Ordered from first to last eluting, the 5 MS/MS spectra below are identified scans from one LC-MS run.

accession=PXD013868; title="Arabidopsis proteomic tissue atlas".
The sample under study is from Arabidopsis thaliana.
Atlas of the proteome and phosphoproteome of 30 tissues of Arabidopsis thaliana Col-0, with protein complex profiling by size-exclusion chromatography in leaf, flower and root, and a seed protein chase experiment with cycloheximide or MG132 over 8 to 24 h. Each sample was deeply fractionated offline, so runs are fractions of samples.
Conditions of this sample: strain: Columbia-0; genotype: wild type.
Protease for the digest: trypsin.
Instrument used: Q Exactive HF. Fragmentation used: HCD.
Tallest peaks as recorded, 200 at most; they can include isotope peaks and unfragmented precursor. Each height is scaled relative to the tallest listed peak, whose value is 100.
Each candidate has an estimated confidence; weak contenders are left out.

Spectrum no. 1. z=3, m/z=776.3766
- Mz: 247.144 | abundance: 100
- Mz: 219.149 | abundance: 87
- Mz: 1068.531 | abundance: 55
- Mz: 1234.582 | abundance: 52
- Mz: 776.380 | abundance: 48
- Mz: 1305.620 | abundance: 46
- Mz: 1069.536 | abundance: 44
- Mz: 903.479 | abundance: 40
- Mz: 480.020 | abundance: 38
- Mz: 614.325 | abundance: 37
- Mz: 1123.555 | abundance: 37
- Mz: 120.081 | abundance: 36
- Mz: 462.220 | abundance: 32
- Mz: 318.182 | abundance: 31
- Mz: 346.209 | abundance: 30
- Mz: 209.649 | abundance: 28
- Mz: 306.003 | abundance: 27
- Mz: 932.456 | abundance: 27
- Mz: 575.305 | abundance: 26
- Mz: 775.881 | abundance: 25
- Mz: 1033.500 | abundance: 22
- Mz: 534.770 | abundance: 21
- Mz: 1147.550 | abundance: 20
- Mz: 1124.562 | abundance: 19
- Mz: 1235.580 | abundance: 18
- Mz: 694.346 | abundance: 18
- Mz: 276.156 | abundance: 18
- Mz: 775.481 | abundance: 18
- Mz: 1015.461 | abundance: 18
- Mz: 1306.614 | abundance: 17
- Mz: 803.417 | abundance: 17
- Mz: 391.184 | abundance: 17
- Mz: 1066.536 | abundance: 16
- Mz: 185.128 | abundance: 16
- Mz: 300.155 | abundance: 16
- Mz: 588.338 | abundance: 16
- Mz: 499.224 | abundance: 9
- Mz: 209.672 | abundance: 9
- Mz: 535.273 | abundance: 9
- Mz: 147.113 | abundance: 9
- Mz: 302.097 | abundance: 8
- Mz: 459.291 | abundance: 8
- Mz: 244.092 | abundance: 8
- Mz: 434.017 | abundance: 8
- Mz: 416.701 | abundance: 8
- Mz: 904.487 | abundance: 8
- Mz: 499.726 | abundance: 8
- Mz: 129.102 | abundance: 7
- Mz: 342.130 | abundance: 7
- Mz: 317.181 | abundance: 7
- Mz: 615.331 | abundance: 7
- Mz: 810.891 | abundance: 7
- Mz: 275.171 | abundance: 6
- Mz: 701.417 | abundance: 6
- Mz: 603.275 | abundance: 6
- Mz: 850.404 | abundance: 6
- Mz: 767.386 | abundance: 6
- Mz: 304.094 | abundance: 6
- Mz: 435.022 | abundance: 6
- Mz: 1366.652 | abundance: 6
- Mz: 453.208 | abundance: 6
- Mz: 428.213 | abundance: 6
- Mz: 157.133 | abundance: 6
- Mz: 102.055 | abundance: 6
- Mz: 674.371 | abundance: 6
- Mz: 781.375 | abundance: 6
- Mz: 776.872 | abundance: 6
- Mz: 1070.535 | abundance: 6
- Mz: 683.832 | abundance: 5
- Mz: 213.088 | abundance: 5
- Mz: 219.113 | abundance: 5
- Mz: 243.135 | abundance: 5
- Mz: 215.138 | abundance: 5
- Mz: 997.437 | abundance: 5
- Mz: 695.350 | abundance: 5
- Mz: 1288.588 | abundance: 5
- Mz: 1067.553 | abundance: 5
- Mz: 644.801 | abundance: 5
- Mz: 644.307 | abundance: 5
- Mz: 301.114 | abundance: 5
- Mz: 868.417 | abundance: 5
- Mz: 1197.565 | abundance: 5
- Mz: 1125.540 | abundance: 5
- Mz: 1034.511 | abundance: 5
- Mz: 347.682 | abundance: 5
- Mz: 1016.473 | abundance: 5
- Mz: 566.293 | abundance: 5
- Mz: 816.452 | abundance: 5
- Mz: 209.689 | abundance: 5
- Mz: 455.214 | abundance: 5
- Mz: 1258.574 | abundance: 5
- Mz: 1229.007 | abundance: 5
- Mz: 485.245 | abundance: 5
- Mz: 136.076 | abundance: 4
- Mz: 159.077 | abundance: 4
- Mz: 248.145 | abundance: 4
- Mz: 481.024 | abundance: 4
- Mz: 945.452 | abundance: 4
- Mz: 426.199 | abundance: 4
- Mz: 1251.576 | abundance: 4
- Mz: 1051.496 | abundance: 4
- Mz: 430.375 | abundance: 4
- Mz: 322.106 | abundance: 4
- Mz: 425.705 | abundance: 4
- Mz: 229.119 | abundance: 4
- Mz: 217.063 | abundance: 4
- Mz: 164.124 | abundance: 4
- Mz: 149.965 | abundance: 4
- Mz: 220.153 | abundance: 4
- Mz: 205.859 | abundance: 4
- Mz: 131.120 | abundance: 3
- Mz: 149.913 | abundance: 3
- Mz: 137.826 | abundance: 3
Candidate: HSVEIQSSM(ox)LEPDELPNAGQK picked at isotope +2 (firm, 98%)
Chemical formula: C97H157N27O37S; Cleavages seen: 9 of 20
What each peak is: immonium E 102.06 | y1-H2O 129.10 | y1 147.11 | y2 275.17 | b6++ 347.68 | b8-H2O++ 425.71 | b8-NH3++ 426.20 | b4 453.21 | b9-H2O++ 499.22 | b9-H2O++ M+1 499.73 | y10++ 534.77 | y10++ M+1 535.27 | b5 566.29 | y6 614.33 | y6 M+1 615.33 | b6 694.35 | b6 M+1 695.35 | b8-H2O 850.40 | b8 868.42 | b9-H2O 997.44 | y10-NH3 1051.50 | y10 1068.53 | y10 M+1 1069.54 | y10 M+2 1070.54 | y11 1197.57

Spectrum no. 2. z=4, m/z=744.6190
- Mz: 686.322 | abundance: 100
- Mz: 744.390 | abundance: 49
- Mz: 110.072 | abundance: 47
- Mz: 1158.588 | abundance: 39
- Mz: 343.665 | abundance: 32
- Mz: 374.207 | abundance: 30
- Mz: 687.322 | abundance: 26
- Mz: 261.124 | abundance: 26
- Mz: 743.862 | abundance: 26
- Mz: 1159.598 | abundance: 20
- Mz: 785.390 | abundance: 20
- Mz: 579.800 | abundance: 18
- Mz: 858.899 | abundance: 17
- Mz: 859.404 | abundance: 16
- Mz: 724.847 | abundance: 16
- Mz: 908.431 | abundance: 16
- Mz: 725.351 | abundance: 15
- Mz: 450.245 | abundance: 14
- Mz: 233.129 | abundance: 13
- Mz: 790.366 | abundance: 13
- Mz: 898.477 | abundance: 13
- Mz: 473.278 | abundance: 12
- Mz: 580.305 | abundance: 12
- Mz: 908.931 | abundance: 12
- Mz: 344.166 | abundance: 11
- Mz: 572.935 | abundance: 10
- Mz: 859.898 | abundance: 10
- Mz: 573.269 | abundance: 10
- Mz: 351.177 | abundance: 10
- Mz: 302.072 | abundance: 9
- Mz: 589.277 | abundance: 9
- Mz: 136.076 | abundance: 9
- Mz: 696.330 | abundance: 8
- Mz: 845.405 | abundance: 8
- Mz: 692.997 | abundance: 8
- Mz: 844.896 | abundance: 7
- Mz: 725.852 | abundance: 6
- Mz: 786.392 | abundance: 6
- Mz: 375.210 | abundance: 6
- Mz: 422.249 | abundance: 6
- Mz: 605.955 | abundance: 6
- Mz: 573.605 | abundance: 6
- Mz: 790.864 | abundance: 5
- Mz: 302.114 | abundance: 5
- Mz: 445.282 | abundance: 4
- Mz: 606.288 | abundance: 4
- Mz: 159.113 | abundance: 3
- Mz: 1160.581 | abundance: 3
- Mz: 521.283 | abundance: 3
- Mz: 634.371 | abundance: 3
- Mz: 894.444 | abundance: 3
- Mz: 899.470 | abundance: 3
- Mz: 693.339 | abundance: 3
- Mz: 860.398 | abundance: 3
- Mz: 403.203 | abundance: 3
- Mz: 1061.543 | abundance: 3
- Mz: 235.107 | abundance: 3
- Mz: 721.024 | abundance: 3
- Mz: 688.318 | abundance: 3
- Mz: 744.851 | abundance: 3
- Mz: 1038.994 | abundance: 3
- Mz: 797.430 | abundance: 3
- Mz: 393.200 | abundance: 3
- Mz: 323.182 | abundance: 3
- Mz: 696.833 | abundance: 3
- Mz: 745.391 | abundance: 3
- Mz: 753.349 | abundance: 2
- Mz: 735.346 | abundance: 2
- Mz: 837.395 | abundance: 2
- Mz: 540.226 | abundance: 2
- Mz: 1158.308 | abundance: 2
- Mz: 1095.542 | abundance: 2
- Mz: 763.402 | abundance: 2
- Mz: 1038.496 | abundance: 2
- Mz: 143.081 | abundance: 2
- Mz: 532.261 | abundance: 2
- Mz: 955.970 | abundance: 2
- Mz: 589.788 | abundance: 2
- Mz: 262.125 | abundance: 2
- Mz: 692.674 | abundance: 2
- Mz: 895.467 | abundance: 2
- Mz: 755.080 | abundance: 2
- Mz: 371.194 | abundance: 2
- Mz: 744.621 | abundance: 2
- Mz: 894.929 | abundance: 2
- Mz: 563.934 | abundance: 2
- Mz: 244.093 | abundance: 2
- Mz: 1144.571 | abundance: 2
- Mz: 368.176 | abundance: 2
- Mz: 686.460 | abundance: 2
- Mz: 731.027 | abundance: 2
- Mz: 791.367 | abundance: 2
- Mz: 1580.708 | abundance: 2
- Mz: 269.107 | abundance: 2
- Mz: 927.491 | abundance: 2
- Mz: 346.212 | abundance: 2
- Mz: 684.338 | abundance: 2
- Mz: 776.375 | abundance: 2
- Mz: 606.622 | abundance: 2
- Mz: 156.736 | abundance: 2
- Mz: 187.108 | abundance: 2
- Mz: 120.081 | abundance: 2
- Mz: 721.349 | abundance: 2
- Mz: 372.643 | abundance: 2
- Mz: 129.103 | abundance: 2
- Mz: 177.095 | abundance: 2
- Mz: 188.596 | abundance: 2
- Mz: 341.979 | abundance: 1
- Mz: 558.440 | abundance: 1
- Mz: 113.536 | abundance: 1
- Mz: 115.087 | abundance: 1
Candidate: AAAHVAIYEHNVGDMHVPYIVPGENGGR picked at isotope +2 (firm, 99%)
Chemical formula: C131H197N39O39S; Cleavages seen: 17 of 27
What each peak is: immonium H 110.07 | a2 115.09 | immonium Y 136.08 | b2 143.08 | PY-CO internal 233.13 | EN internal 244.09 | PY internal 261.12 | PY internal M+1 262.13 | MH internal 269.11 | a4 323.18 | y7++ 343.67 | y7++ M+1 344.17 | b4 351.18 | MHV internal 368.18 | PYI internal 374.21 | PYI internal M+1 375.21 | y8++ 393.20 | y4 403.20 | a5 422.25 | b5 450.25 | VPYI internal 473.28 | b6 521.28 | b10++ 532.26 | b16+++ 572.94 | b16+++ M+1 573.27 | b16+++ M+2 573.61 | y11++ 579.80 | y11++ M+1 580.31 | y6 589.28 | b17+++ 605.96 | b17+++ M+1 606.29 | b17+++ M+2 606.62 | b7 634.37 | y7 686.32 | y7 M+1 687.32 | b19+++ 692.67 | b14++ 724.85 | b14++ M+1 725.35 | b14++ M+2 725.85 | y8 785.39 | y8 M+1 786.39 | b15++ 790.37 | b15++ M+1 790.86 | b15++ M+2 791.37 | b8 797.43 | b16++ 858.90 | b16++ M+1 859.40 | b16++ M+2 859.90 | b16++ M+3 860.40 | y9 898.48 | b17++ 908.43 | b17++ M+1 908.93 | y18++ 955.97 | b19++ 1038.50 | b19++ M+1 1038.99 | y10 1061.54 | b21++ 1144.57 | y11 1158.59 | y11 M+1 1159.60

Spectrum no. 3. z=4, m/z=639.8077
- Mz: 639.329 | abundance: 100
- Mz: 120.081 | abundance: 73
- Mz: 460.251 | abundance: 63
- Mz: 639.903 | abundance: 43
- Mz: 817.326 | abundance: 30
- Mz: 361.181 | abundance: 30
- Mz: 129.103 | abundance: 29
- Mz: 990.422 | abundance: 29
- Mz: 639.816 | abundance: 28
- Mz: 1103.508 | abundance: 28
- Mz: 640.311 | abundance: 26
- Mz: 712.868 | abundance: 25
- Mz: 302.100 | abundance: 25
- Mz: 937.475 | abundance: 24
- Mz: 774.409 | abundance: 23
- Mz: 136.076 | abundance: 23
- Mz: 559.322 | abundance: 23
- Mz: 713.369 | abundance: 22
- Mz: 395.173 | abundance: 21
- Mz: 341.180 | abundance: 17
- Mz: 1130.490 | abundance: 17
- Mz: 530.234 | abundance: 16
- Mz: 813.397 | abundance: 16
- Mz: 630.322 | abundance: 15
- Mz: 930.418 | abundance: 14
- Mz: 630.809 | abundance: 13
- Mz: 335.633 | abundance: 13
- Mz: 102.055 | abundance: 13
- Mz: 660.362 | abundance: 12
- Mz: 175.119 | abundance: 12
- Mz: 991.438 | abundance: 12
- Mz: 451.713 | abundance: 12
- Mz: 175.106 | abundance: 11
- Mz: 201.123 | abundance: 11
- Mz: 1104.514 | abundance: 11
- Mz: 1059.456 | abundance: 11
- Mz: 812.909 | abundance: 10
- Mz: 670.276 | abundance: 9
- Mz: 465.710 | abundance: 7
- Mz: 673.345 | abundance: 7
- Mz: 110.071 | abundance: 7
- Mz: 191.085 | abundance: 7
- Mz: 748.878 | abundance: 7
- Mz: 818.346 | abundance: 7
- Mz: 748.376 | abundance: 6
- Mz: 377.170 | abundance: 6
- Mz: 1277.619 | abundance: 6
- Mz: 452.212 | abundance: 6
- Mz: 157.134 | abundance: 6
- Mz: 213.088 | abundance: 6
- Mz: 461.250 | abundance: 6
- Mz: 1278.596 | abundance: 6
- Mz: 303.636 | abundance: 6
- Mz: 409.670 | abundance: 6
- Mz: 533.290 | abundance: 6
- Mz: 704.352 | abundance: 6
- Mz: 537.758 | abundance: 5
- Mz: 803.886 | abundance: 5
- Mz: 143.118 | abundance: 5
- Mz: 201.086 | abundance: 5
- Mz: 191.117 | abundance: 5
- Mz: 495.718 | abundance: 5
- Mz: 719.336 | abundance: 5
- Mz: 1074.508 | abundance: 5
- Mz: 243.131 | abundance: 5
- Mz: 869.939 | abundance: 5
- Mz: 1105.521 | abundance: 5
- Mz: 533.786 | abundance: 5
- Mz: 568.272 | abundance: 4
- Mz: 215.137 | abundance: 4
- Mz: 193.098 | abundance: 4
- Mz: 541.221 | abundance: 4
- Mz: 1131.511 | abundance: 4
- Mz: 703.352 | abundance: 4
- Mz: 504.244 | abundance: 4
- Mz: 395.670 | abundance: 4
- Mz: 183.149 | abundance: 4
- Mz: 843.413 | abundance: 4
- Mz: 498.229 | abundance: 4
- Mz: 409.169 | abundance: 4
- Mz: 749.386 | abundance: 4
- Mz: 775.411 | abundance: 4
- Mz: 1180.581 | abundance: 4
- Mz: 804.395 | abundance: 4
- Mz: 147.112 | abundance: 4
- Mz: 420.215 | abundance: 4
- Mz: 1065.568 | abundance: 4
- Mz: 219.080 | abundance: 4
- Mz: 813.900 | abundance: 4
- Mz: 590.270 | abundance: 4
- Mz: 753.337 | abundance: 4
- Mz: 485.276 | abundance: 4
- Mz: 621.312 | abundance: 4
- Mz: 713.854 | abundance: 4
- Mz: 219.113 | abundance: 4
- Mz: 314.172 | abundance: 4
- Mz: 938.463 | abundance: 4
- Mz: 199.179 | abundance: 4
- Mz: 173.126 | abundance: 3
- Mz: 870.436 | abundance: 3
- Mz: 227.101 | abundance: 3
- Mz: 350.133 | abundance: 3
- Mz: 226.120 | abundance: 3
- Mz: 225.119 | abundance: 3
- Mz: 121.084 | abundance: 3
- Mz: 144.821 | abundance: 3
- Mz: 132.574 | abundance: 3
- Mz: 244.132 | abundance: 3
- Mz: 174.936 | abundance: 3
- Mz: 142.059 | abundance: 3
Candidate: M(ox)ANAHEFIEAFPDKYNTVVGER picked at isotope +2 (firm, 99%)
Chemical formula: C113H168N30O36S; Cleavages seen: 16 of 21
What each peak is: immonium E 102.06 | immonium H 110.07 | immonium F 120.08 | immonium F M+1 121.08 | immonium Y 136.08 | y1 175.12 | a2 191.09 | AF-CO internal 191.12 | EA internal 201.09 | TV internal 201.12 | PD internal 213.09 | b2 219.08 | AF internal 219.11 | IEA internal 314.17 | b6++ 335.63 | PDK internal 341.18 | y3 361.18 | b7++ 409.17 | b7++ M+1 409.67 | y4 460.25 | b8++ 465.71 | PDKY internal 504.24 | b9++ 530.23 | y9++ 533.29 | b5 541.22 | y5 559.32 | y11-H2O++ 630.32 | y11-NH3++ 630.81 | y6 660.36 | y12-NH3++ 704.35 | y12++ 712.87 | y12++ M+1 713.37 | PDKYNT internal 719.34 | y13++ 748.38 | y13++ M+1 748.88 | y13++ M+2 749.39 | y7 774.41 | y7 M+1 775.41 | y14-H2O++ 803.89 | y14++ 812.91 | b7 817.33 | b8 930.42 | y8 937.48 | b9 1059.46 | y9 1065.57 | b10 1130.49 | y10 1180.58

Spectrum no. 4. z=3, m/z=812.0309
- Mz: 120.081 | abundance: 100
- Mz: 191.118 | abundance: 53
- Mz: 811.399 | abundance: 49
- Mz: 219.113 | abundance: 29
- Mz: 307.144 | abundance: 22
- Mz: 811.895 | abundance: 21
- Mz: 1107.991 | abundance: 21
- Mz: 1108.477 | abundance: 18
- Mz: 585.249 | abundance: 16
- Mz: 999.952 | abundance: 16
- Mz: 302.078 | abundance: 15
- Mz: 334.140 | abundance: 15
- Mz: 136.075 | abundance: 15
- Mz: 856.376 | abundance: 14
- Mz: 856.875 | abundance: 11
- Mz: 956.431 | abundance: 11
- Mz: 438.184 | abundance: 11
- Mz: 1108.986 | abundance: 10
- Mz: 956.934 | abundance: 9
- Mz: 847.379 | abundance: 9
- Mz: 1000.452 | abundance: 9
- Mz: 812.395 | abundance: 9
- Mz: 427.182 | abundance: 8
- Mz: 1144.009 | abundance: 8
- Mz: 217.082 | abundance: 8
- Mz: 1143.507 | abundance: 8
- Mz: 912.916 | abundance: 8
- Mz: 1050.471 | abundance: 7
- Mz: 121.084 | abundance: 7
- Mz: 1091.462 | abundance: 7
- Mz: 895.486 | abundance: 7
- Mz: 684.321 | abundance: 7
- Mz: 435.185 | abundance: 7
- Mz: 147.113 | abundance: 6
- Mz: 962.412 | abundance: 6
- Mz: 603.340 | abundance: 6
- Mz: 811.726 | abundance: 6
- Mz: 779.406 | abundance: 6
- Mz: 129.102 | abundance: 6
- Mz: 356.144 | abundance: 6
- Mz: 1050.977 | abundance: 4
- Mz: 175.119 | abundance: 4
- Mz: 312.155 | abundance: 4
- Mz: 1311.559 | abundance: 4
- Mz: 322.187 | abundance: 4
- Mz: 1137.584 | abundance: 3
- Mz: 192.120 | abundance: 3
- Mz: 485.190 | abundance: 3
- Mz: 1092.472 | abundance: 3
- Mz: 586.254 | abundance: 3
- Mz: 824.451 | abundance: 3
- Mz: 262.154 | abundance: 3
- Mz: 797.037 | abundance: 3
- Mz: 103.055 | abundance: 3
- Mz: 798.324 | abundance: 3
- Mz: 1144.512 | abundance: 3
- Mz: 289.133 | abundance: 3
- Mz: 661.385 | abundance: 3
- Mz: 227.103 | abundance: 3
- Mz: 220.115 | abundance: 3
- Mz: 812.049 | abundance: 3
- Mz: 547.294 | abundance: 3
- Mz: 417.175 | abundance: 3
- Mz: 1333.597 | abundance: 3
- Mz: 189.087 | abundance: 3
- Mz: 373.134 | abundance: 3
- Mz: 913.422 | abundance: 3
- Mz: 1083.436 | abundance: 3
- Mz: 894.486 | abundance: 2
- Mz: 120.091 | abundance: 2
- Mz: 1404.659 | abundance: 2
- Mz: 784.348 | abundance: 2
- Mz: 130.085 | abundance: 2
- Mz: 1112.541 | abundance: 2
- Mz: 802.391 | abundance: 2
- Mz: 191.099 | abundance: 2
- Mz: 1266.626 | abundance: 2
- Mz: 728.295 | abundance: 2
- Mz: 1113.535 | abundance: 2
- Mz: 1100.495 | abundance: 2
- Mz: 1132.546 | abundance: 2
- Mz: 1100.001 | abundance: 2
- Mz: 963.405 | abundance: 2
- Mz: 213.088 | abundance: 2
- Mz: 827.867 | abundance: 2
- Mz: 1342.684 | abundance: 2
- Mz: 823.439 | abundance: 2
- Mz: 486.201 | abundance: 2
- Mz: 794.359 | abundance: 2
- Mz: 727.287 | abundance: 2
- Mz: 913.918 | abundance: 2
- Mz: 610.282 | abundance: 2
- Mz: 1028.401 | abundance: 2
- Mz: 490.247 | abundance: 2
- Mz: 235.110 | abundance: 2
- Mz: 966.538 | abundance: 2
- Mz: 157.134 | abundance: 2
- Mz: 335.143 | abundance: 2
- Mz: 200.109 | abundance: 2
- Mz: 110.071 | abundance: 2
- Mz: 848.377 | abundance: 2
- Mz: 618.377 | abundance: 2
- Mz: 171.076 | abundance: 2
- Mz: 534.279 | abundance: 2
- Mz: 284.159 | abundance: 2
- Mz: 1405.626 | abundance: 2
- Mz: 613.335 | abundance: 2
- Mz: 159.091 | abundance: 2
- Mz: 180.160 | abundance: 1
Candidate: FADTSSLGSYANKEDYVFMC(cam)K picked at isotope +1 (firm, 99%)
Chemical formula: C107H157N25O36S2; Cleavages seen: 19 of 20
What each peak is: immonium F 120.08 | immonium F M+1 121.08 | y1-H2O 129.10 | y1-NH3 130.09 | immonium Y 136.08 | y1 147.11 | TS-H2O internal 171.08 | TS internal 189.09 | a2 191.12 | a2 M+1 192.12 | DT internal 217.08 | b2 219.11 | b2 M+1 220.12 | YA internal 235.11 | y2-H2O 289.13 | y2 307.14 | b3 334.14 | b3 M+1 335.14 | b4-H2O 417.18 | b4 435.19 | y3 438.18 | y4 585.25 | y4 M+1 586.25 | y9++ 610.28 | y5 684.32 | y12++ 784.35 | y13++ 827.87 | y6 847.38 | y6 M+1 848.38 | y14++ 856.38 | y14++ M+1 856.88 | y15++ 912.92 | y15++ M+1 913.42 | y15++ M+2 913.92 | y16++ 956.43 | y16++ M+1 956.93 | y7 962.41 | y17++ 999.95 | y17++ M+1 1000.45 | y18++ 1050.47 | y18++ M+1 1050.98 | y8 1091.46 | y8 M+1 1092.47 | y19++ 1107.99 | y20++ 1143.51 | y20++ M+1 1144.01 | y20++ M+2 1144.51 | y10 1333.60

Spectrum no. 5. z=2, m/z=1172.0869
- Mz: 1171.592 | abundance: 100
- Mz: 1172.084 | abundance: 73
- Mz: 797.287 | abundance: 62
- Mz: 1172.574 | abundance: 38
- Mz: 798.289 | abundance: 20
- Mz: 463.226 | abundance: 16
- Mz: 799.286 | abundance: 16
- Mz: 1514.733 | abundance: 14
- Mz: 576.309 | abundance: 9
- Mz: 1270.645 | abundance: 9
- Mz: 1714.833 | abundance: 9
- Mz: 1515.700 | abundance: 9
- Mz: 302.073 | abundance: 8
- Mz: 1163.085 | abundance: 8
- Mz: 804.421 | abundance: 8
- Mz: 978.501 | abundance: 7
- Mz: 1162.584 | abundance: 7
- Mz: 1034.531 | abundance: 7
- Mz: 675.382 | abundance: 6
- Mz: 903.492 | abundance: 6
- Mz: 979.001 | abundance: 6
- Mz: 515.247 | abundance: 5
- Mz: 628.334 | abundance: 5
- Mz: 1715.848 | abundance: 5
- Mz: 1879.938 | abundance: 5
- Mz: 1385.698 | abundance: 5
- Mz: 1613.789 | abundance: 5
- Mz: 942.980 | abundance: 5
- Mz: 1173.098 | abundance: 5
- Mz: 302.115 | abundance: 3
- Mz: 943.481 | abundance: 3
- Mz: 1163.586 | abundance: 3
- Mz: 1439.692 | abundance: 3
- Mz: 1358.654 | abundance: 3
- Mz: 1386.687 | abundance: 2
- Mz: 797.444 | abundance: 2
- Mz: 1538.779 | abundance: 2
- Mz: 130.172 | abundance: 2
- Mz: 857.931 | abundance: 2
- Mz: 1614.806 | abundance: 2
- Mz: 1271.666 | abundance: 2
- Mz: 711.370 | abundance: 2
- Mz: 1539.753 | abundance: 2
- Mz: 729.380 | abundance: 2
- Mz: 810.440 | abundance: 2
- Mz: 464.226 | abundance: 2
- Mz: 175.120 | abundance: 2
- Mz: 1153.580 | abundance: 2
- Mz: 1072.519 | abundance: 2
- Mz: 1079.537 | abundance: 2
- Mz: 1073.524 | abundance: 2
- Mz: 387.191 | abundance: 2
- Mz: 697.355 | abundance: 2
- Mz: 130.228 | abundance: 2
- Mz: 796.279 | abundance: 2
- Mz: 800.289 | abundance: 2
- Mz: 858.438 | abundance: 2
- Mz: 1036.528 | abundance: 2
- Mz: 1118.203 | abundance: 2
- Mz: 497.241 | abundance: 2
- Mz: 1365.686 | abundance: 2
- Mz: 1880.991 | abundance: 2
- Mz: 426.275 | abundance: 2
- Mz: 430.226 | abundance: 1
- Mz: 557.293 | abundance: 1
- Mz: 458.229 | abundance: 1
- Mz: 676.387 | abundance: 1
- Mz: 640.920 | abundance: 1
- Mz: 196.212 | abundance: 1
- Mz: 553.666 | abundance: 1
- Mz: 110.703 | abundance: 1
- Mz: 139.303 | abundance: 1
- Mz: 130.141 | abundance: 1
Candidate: ALSDAGLTVEDVHMVEVIGSGSR picked at isotope +1 (firm, 99%)
Chemical formula: C98H164N28O36S; Cleavages seen: 16 of 22
What each peak is: y1 175.12 | b4 387.19 | b5 458.23 | y5 463.23 | y5 M+1 464.23 | b6-H2O 497.24 | b6 515.25 | y6 576.31 | b7 628.33 | y7 675.38 | y7 M+1 676.39 | b8-H2O 711.37 | b8 729.38 | y8 804.42 | b9-H2O 810.44 | y16++ 857.93 | y16++ M+1 858.44 | y9 903.49 | y18++ 942.98 | y18++ M+1 943.48 | y19++ 978.50 | y19++ M+1 979.00 | y10 1034.53 | b11 1072.52 | b11 M+1 1073.52 | y21++ 1079.54 | b12-H2O 1153.58 | parent-H2O++ 1162.58 | parent-H2O++ M+1 1163.09 | parent-H2O++ M+2 1163.59 | parent++ 1171.59 | parent++ M+1 1172.08 | y12 1270.65 | y13 1385.70 | b14 1439.69 | y14 1514.73 | b15 1538.78 | y15 1613.79 | y15 M+1 1614.81 | y16 1714.83 | y16 M+1 1715.85 | b18 1879.94